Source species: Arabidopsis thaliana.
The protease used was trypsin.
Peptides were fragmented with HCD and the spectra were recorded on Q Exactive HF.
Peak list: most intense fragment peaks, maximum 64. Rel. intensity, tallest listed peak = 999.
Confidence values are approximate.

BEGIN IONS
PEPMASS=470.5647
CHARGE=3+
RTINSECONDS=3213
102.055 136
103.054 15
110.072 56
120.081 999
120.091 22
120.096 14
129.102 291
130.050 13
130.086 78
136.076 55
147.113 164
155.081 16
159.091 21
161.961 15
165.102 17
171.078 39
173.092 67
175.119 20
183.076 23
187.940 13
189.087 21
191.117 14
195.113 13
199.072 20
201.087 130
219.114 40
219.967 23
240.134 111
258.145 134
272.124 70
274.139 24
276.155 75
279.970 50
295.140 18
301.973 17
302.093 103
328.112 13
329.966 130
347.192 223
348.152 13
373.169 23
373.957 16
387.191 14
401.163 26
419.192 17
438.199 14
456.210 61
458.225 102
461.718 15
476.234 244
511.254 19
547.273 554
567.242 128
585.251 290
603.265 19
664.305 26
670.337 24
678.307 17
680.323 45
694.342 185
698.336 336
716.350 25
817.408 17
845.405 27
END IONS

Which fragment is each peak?
147.113: y1 +K, 276.155: y2 +E, 347.192: y3 +A, 476.234: y4 +E, 547.273: y5 +A, 274.139: y5²⁺, 694.342: y6 +F, 603.265: b5, 716.350: b6 +L, 129.102: y1-H2O, 130.086: y1-NH3, 258.145: y2-H2O, 458.225: y4-H2O, 199.072: b2-H2O, 328.112: b3-H2O, 456.210: b4-H2O, 585.251: b5-H2O, 698.336: b6-H2O, 845.405: b7-H2O, 102.055: a1, 189.087: a2, 173.092: AE-CO internal, 183.076: AE-H2O internal, 191.117: FA-CO internal, 201.087: AE internal, 219.114: FA internal, 272.124: AEA internal, 419.192: FAEA internal, 120.081: Imm-F

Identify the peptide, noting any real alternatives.
ESEKELFAEAEK - very strong, 99%

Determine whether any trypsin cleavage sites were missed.
Cleavage was missed after K4, for a total of 1.

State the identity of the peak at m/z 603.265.
The ion b5 accounts for m/z 603.265: the first 5 residues (ESEKE), charge 1+.

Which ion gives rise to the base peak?
Identity of m/z 120.081: Imm-F - the immonium ion of phenylalanine.